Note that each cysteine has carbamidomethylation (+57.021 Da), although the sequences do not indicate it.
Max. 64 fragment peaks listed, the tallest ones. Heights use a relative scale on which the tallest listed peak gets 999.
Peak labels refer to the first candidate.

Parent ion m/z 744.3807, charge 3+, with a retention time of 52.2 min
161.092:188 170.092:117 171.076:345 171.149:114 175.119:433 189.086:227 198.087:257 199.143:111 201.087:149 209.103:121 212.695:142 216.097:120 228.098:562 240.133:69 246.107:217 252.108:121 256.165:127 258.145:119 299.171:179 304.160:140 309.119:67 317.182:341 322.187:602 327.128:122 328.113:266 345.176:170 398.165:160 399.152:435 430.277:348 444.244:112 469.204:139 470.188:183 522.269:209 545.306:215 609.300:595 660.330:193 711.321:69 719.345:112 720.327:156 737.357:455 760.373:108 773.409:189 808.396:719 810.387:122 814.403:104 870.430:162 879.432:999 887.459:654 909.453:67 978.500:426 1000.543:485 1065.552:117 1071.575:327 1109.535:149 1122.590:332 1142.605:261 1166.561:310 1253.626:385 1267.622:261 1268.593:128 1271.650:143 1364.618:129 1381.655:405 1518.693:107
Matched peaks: 175.119 = y1 | 322.187 = y2 | 522.269 = y4 | 609.300 = y5 | 737.357 = y6 | 808.396 = y7 | 879.432 = y8 | 978.500 = y9 | 1109.535 = y10 | 1166.561 = y11 | 1267.622 = y12 | 1381.655 = y13 | 1518.693 = y14 | 189.086 = b2 | 246.107 = b3 | 345.176 = b4 | 444.244 = b5 | 1122.590 = b12 | 1253.626 = b13 | 719.345 = y6-H2O | 720.327 = y6-NH3 | 1364.618 = y13-NH3 | 171.076 = b2-H2O | 228.098 = b3-H2O | 161.092 = a2 | 317.182 = a4 | 171.149 = VV-CO internal | 198.087 = NT-H2O internal | 199.143 = VV internal | 201.087 = AE internal | 209.103 = AH internal | 216.097 = NT internal | 240.133 = TGV-H2O internal | 252.108 = HN internal | 256.165 = GVV internal | 258.145 = TGV internal
Putative peptide: STGVVVVAHNTGMVAAQSAEFR
Probability: 99%
Precursor mass error: +1.7 ppm
Bond coverage: 17 of 21
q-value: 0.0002
Neutral mass: 2230.120 Da

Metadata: Sample: Hyphomicrobium sp. MC8b. Protein digestion was performed with trypsin. The peptides were measured on Q Exactive HF.